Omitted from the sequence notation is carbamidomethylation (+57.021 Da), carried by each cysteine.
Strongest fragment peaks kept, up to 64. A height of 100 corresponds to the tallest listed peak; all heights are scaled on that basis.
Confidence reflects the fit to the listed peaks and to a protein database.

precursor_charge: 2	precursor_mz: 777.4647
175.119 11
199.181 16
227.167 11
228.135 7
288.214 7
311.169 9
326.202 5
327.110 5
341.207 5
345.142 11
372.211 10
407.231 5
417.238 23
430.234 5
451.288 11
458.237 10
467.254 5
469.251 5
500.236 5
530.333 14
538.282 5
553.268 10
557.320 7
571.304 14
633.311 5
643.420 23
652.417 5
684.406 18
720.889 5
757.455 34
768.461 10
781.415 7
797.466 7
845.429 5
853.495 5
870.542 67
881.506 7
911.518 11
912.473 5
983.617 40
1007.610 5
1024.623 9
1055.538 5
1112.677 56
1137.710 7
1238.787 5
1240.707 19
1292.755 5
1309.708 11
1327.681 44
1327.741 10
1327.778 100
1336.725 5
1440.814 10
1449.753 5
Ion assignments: 175.119 = y1 +R, 417.238 = y3 +EL, 530.333 = y4 +I, 643.420 = y5 +L, 757.455 = y6 +N, 870.542 = y7 +L, 983.617 = y8 +I, 1112.677 = y9 +E, 1240.707 = y10 +Q, 1327.741 = y11 +S, 1440.814 = y12 +I, 571.304 = b5, 797.466 = b7 +IL, 911.518 = b8 +N, 1024.623 = b9 +L, 1137.710 = b10 +I, 199.181 = a2, 768.461 = precursor-18^2, 228.135 = int LN, 345.142 = int SQE
Ranking: {"IISQEILNLIELR": 0.99}
Mass error: -2.6 ppm; Explained intensity: 53%; Bond coverage: 11 of 12; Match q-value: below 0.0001; Source protein: Interferon-inducible GTPase 1 (Iigp1, Q9QZ85); Residues: 33-45; Taxon: Mus musculus

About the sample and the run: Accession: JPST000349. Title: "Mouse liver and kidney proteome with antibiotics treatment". Sample species: Mus musculus. The proteins underwent trypsin digestion. Recorded on TripleTOF 5600.